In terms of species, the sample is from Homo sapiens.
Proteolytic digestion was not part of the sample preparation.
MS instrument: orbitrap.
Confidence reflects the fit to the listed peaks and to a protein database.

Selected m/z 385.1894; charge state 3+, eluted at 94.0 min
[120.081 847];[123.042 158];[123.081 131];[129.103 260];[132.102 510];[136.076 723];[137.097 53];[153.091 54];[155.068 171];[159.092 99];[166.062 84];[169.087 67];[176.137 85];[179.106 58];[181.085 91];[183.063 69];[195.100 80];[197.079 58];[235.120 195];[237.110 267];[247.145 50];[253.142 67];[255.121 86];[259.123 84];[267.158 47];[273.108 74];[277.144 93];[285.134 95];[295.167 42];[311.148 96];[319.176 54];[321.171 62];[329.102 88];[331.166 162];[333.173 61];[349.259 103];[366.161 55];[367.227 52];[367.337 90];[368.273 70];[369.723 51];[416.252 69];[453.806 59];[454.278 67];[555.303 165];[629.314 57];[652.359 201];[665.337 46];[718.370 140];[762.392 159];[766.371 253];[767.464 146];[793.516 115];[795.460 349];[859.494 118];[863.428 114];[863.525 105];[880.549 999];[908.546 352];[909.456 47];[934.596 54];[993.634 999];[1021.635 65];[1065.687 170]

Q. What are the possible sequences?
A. {"MPHFKSMYL": "90%"}

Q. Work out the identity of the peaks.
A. 120.08 (Imm-F); 132.10 (y1); 136.08 (Imm-Y); 295.17 (y2); 321.17 (b5²⁺); 366.16 (b3)

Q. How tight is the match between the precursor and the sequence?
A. Calculated m/z 385.1893 implies an error of +0.3 ppm.

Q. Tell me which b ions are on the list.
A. b3 and b5.